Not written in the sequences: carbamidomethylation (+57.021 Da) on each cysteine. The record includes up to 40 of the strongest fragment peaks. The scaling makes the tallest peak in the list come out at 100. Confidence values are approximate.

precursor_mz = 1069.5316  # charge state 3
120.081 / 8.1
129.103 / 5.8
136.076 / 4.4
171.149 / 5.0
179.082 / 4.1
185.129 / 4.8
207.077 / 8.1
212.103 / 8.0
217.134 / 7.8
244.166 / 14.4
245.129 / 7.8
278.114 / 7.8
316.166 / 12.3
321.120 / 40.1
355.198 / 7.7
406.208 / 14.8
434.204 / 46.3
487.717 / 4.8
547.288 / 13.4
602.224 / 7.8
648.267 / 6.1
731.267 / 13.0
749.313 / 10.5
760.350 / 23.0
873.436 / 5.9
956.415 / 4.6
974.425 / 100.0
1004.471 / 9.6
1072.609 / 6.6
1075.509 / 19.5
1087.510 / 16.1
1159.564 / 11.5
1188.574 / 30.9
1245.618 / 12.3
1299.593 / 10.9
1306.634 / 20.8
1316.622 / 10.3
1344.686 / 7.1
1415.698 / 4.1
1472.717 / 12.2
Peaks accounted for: 244.166 is y2 +PK | 648.267 is y5 +CDE | 749.313 is y6 +T | 974.425 is y8 +PQ | 487.717 is y8^2 | 1087.510 is y9 +L | 1316.622 is y11 +QT | 1415.698 is y12 +V | 1472.717 is y13 +G | 207.077 is b1 +(+43.01)-Y | 321.120 is b2 +N | 434.204 is b3 +I | 547.288 is b4 +L | 1159.564 is b9 | 1306.634 is b10 +F | 129.103 is y1-18 | 355.198 is y3-18 | 956.415 is y8-18 | 1299.593 is y11-17 | 179.082 is a1 | 406.208 is a3 | 185.129 is int. AL | 217.134 is int. FP-28 | 245.129 is int. FP | 316.166 is int. PFA | 602.224 is int. PQTCD | 731.267 is int. PQTCDE | 760.350 is int. PEKEEF | 120.081 is imm. F | 136.076 is imm. Y
Interpretation: (+43.01)-YNILPEKEEFPFALGVQTLPQTCDEPK (confidence 90%)
Modifications: carbamylation on the N-terminus
Elemental formula: C145H220N34O46S
Calculated monoisotopic mass: 3205.5642 Da
Mass error: +2.7 ppm
Backbone bonds with an ion: 14 of 26
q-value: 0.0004
Protein match: Alpha-2-macroglobulin (A2M, P01023)
Taxon: Homo sapiens
Stretches of unproven order: P5-E9, P11-L14, Q17-T18, P20-Q21, C23-E25, P26-K27

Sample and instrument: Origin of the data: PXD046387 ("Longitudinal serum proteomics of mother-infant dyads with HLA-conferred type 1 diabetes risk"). Origin (species): Homo sapiens. Conditions of this sample: material: serum; clinical group: HLA-conferred type 1 diabetes risk. For digestion, trypsin was used. Instrument used: Q Exactive HF. Fragmentation used: HCD.